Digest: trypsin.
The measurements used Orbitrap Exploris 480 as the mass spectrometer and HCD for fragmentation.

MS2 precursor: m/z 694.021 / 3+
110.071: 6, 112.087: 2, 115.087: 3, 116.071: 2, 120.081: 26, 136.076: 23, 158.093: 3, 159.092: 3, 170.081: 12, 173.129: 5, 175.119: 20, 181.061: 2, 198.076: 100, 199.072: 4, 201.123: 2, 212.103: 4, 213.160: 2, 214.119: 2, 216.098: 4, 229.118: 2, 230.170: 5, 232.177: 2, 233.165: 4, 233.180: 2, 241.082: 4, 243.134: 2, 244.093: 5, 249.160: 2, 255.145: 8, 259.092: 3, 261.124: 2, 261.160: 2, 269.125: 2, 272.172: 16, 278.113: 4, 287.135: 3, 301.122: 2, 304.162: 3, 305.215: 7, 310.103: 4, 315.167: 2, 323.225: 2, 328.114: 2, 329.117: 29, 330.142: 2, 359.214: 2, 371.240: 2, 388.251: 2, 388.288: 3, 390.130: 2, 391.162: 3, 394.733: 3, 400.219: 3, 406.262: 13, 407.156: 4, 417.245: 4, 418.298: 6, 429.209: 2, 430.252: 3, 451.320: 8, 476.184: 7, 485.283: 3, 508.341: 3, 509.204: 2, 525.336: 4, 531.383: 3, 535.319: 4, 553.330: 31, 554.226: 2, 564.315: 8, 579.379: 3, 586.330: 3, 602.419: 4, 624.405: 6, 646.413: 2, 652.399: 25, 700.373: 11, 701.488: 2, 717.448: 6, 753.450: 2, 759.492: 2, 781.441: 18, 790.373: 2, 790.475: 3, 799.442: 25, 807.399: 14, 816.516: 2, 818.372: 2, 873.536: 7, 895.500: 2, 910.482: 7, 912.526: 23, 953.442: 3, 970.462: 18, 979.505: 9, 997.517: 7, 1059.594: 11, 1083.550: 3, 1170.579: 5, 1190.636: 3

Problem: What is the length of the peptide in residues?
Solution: Its length is 14 residues.

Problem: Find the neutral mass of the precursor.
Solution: Result 2079.041 Da; calc: (m/z − 1.00728) × 3.

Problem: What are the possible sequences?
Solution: [TMTpro]-TFVEESIYNEFLER (confidence 0.99)

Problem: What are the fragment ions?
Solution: Imm-R-NH3 = 112.087; Imm-F = 120.081; Imm-Y = 136.076; y1-NH3 = 158.093; y1 = 175.119; y2-NH3 = 287.135; y2 = 304.162; intact tag = 305.215; int NEF = 391.162; y3-NH3 = 400.219; b1 = 406.262; int YNE = 407.156; y3 = 417.245; a2 = 525.336; b2-H2O = 535.319; b2 = 553.330; int YNEF = 554.226; y4 = 564.315; a3 = 624.405; b3 = 652.399; a4 = 753.450; b4 = 781.441; y6-NH3 = 790.373; y6 = 807.399; b5 = 910.482; y7-NH3 = 953.442; y7 = 970.462; b6-H2O = 979.505; b6 = 997.517; y8 = 1083.550; y9 = 1170.579

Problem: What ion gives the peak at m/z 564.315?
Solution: What appears at m/z 564.315 is y4, namely the last 4 residues (FLER), charge 1+.